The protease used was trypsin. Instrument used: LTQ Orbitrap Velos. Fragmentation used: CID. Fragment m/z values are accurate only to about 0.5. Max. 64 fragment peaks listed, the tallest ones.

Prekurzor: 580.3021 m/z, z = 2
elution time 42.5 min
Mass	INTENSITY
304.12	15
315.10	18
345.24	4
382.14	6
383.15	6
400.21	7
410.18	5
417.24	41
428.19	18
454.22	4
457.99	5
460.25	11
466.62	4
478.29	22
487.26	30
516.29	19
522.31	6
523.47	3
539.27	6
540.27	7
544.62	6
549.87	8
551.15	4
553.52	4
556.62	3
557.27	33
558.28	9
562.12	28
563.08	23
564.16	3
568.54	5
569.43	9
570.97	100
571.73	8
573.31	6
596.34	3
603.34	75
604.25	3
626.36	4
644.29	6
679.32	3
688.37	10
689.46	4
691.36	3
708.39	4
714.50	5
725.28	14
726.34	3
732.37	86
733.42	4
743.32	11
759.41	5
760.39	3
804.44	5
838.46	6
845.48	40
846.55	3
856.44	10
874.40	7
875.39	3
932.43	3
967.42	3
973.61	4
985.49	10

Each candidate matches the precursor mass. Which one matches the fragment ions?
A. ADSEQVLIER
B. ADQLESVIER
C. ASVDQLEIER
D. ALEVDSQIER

ADQLESVIER (B).

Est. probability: 0.99
Peaks accounted for: 304.12 (y2), 315.10 (b3), 410.18 (b4-18), 417.24 (y3), 428.19 (b4), 478.29 (y8-18^2), 487.26 (y8^2), 516.29 (y4), 539.27 (b5-18), 540.27 (b5-17), 557.27 (b5), 558.28 (b5 iso1), 570.97 (prec-18^2), 603.34 (y5), 604.25 (y5 iso1), 626.36 (b6-18), 644.29 (b6), 725.28 (b7-18), 732.37 (y6), 733.42 (y6 iso1), 743.32 (b7), 838.46 (b8-18), 845.48 (y7), 846.55 (y7 iso1), 856.44 (b8), 967.42 (b9-18), 973.61 (y8), 985.49 (b9)